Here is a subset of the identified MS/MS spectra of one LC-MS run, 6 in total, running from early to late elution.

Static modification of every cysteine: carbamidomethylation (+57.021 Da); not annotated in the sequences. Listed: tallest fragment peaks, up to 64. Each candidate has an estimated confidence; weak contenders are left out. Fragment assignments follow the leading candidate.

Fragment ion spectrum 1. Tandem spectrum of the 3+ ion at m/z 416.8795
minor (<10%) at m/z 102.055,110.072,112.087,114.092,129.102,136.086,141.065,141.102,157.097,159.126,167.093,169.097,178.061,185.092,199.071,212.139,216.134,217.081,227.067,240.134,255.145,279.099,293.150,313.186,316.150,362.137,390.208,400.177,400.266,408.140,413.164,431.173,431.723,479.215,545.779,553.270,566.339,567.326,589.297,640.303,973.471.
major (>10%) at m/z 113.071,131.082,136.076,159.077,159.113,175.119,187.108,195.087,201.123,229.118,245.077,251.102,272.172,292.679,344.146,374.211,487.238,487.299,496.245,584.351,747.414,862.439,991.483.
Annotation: 175.119 y(1) +R | 272.172 y(2) +P | 400.266 y(3) +K | 487.299 y(4) +S | 584.351 y(5) +P | 292.679 y(5)++ | 747.414 y(6) +Y | 374.211 y(6)++ | 862.439 y(7) +D | 431.723 y(7)++ | 991.483 y(8) +E | 496.245 y(8)++ | 545.779 y(9)++ +V | 589.297 y(10)++ +S | 159.077 b(2) +AS | 255.145 y(2)-NH3 | 566.339 y(5)-H2O | 567.326 y(5)-NH3 | 973.471 y(8)-H2O | 487.238 y(8)-H2O++ | 141.065 b(2)-H2O | 240.134 b(3)-H2O | 131.082 a(2) | 157.097 internal-PS-CO | 159.113 internal-SV-CO | 169.097 internal-SV-H2O | 185.092 internal-PS | 187.108 internal-SV | 201.123 internal-VE-CO | 216.134 internal-SK | 217.081 internal-ED-CO | 227.067 internal-ED-H2O | 229.118 internal-VE | 245.077 internal-ED | 251.102 internal-DY-CO | 279.099 internal-DY | 313.186 internal-PSK | 316.150 internal-SVE | 344.146 internal-VED | 408.140 internal-EDY | 431.173 internal-SVED | 102.055 immonium E | 112.087 immonium R-NH3 | 136.076 immonium Y
Shortlist: {"ASVEDYPSKPR": "99%"}
Monoisotopic mass: 1247.6146 Da; Precursor mass error: +1.6 ppm; Bond coverage: 10 of 10; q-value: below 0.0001

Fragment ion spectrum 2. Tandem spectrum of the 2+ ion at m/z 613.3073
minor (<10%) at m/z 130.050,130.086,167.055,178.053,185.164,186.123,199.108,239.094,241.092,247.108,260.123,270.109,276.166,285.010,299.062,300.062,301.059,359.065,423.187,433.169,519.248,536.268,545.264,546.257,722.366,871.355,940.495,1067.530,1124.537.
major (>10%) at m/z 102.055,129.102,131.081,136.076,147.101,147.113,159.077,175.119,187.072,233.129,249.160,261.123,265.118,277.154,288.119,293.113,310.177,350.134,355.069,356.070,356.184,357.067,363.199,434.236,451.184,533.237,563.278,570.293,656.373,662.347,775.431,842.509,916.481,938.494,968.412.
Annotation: 175.119 y(1) +R | 276.166 y(2) +T | 363.199 y(3) +S | 434.236 y(4) +A | 563.278 y(5) +E | 662.347 y(6) +V | 775.431 y(7) +L | 938.494 y(8) +Y | 1067.530 y(9) +E | 159.077 b(2) +TG | 288.119 b(3) +E | 451.184 b(4) +Y | 545.264 y(5)-H2O | 270.109 b(3)-H2O | 433.169 b(4)-H2O | 546.257 b(5)-H2O | 131.081 a(2) | 260.123 a(3) | 423.187 a(4) | 187.072 internal-GE | 249.160 internal-YL-CO | 265.118 internal-EY-CO | 277.154 internal-YL | 293.113 internal-EY | 350.134 internal-GEY | 102.055 immonium E | 136.076 immonium Y
Shortlist: {"TGEYLVEASTR": "99%"}
Monoisotopic mass: 1224.5986 Da; Precursor mass error: +1.2 ppm; Bond coverage: 9 of 10; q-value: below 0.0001; Protein's organism: Chlamydomonas reinhardtii

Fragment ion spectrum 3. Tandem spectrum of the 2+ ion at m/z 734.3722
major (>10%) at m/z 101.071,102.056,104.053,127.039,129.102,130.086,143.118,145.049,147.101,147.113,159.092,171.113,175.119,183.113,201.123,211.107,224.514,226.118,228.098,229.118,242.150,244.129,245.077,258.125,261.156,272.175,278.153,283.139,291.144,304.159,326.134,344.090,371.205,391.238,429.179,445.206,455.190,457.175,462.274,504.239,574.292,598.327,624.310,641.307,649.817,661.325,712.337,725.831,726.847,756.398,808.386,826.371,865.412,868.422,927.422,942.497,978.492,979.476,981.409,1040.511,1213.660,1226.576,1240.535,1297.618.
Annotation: 175.119 y(1) +R | 304.159 y(2) +E | 504.239 y(4) +AE | 641.307 y(5) +H | 712.337 y(6) +A | 826.371 y(7) +N | 927.422 y(8) +T | 1040.511 y(9) +L | 1226.576 y(10) +W | 1297.618 y(11) +A | 171.113 b(2) +AV | 242.150 b(3) +A | 756.398 b(7) | 143.118 a(2) | 371.205 internal-AWL | 102.056 immonium E | 159.092 immonium W
Shortlist: {"AVAWLTNAHAEER": "99%"}
Monoisotopic mass: 1466.7266 Da; Precursor mass error: +2.2 ppm; Bond coverage: 10 of 12; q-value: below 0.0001; Protein's organism: Chlamydomonas reinhardtii

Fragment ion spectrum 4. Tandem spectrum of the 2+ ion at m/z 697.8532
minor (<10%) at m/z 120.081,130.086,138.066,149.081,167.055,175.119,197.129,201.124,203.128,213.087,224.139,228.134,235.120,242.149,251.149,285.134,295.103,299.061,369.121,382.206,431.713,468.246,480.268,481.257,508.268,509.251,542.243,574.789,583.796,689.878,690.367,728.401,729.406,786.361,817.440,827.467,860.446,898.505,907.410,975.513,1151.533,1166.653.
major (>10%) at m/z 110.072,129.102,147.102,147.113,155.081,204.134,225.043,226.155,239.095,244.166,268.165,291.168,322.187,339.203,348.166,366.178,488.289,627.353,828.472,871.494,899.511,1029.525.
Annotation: 147.113 y(1) +K | 244.166 y(2) +P | 488.289 y(4) +PF | 817.440 y(7) +LSE | 1029.525 y(9) +PD | 583.796 y(10)++ +H | 366.178 b(3) +DLH | 907.410 b(8) | 1151.533 b(10) +PF | 129.102 y(1)-H2O | 130.086 y(1)-NH3 | 226.155 y(2)-H2O | 574.789 y(10)-H2O++ | 348.166 b(3)-H2O | 201.124 a(2) | 213.087 internal-PD | 235.120 internal-HP | 251.149 internal-LH | 542.243 internal-PDLSE | 110.072 immonium H | 120.081 immonium F
Shortlist: {"DLHPDLSEPFPK": "99%"}
Monoisotopic mass: 1393.6878 Da; Precursor mass error: +2.9 ppm; Bond coverage: 6 of 11; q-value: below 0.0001; Protein's organism: Chlamydomonas reinhardtii
Further peaks fit a co-eluting peptide: INPGLAVTPLQNR (2+), giving 175.119 y(1) | 228.134 b(2) | 382.206 b(4) | 627.353 y(5) | 728.401 y(6) | 898.505 y(8)

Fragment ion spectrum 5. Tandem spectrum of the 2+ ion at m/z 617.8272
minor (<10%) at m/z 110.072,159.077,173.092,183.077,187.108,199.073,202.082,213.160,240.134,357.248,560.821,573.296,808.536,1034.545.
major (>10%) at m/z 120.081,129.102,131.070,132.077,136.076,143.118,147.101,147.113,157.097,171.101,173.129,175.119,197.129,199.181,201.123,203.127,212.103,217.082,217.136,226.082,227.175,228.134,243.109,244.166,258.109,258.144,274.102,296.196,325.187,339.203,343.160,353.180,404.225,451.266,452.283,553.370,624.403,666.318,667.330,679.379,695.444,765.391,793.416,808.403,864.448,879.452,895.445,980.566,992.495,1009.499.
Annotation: 175.119 y(1) +R | 404.225 y(4) +AAS | 666.318 y(6) +FD | 765.391 y(7) +V | 864.448 y(8) +V | 1034.545 y(10) +GL | 258.109 b(3) +EAG | 183.077 b(2)-H2O | 353.180 b(4)-H2O | 173.092 a(2) | 120.081 immonium F
Shortlist: {"EAGLVVFDAASR": "99%"}
Monoisotopic mass: 1233.6354 Da; Precursor mass error: +3.6 ppm; Bond coverage: 7 of 11; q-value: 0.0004; Protein's organism: Chlamydomonas reinhardtii

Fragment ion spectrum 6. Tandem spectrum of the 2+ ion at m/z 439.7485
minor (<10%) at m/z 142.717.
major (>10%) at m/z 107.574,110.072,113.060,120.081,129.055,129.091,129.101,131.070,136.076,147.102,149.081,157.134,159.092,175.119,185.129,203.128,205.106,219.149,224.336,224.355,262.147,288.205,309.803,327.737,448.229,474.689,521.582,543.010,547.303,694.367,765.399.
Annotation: 175.119 y(1) +R | 262.147 y(2) +S | 448.229 y(3) +W | 547.303 y(4) +V | 694.367 y(5) +F | 765.399 y(6) +A | 185.129 b(2) +LA | 157.134 a(2) | 120.081 immonium F | 159.092 immonium W
Shortlist: {"LAFVWSR": "99%"}
Monoisotopic mass: 877.4810 Da; Precursor mass error: +1.6 ppm; Bond coverage: 6 of 6; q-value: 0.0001; Protein's organism: Chlamydomonas reinhardtii

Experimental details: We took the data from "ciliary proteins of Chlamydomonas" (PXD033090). The sample comes from Chlamydomonas reinhardtii. Experimental condition: strain: 21gr (CC-1690, mt+); genotype: wild type; material: cilia. Proteins were cut into peptides with trypsin. MS2 spectra: HCD, acquired on Q Exactive HF.